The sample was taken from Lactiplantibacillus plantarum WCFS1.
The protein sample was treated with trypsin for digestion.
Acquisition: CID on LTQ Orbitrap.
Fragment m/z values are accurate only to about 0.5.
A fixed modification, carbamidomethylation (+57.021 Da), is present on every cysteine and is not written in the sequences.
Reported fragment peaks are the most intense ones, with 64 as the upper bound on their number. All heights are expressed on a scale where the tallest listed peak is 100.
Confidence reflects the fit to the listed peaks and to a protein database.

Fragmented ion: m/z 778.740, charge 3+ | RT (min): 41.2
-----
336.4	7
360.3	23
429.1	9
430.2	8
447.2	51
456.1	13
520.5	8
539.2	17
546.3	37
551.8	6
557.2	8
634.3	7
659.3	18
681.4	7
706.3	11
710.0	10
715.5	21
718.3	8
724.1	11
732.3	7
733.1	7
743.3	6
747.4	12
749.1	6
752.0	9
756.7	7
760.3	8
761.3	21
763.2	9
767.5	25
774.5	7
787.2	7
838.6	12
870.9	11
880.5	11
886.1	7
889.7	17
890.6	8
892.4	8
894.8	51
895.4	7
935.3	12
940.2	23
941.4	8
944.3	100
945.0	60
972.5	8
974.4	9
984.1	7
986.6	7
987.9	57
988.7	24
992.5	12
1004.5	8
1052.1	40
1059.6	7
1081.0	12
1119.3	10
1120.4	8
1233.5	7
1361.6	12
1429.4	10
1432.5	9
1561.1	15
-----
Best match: LGATITPTDSFQQSIDLVSQGR (90%)
Modified residues: none
Formula: C100H164N28O36
Theoretical neutral mass: 2333.1863 Da
Backbone bonds with an ion: 11 of 21
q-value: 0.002
Species: Lactiplantibacillus plantarum
Precursor neutral mass: 2333.198 Da
What each peak is: 944.3 is b_18²⁺, 987.9 is b_19²⁺, 894.8 is b_17²⁺, 447.2 is y_4, 1052.1 is b_20²⁺, 546.3 is y_5, 940.2 is y_17²⁺, 360.3 is y_3, 715.5 is b_14-H2O²⁺, 659.3 is y_6, 889.7 is y_16²⁺, 456.1 is b_5, 1081.0 is b_21²⁺, 838.6 is b_16²⁺, 880.5 is y_16-H2O²⁺, 724.1 is y_13-H2O²⁺ or b_14²⁺, 429.1 is y_4-H2O, 974.4 is y_9, 557.2 is b_6, 886.1 is b_17-H2O²⁺, 774.5 is y_7, 551.8 is y_10²⁺